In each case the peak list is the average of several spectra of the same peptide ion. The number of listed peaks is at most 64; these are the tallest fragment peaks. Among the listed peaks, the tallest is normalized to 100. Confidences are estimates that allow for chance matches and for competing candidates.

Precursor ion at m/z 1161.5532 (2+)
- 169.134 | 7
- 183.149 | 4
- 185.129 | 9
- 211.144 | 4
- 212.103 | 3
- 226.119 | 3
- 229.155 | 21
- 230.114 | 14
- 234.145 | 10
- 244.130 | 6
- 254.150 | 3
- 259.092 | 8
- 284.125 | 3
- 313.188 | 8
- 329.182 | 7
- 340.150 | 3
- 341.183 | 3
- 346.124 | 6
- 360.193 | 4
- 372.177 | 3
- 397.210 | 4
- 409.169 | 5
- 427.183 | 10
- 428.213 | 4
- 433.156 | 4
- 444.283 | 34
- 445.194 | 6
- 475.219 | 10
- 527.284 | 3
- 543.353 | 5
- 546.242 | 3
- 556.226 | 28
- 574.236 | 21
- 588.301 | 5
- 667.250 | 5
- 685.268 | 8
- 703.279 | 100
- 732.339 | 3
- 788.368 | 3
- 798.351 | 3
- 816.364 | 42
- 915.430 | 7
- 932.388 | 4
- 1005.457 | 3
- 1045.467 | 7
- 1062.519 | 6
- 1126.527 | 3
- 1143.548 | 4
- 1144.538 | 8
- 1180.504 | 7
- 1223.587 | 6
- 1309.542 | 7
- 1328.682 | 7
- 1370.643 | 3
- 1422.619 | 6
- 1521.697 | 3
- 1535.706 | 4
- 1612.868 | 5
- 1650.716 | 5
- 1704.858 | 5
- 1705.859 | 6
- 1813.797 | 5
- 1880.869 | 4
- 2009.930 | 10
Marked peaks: b_2 185.129, y_2 234.145, b_3 313.188, int PVY 360.193, y_4 444.283, int PVYD 475.219, y_5 543.353, int PVYDL 588.301, y_15 2+ 1005.457, y_8 1180.504, y_9 1309.542, y_10 1422.619, y_11 1535.706, y_12 1650.716, y_13 1813.797, y_15 2009.930
Matches: {"ALQPVYDLLENC[+305.0682]DVPISK": "99%"}
Modified residues: glutathionylation on C12
Molecular formula: C100H160N24O35S2
Calculated mass: 2321.0919 Da
Bonds covered: 11 of 17
Order taken from the database: A1-L2, P4-V5, N11-D13, P15-I16, S17-K18

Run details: The sample was obtained from Escherichia coli. Fragment ions were generated by HCD.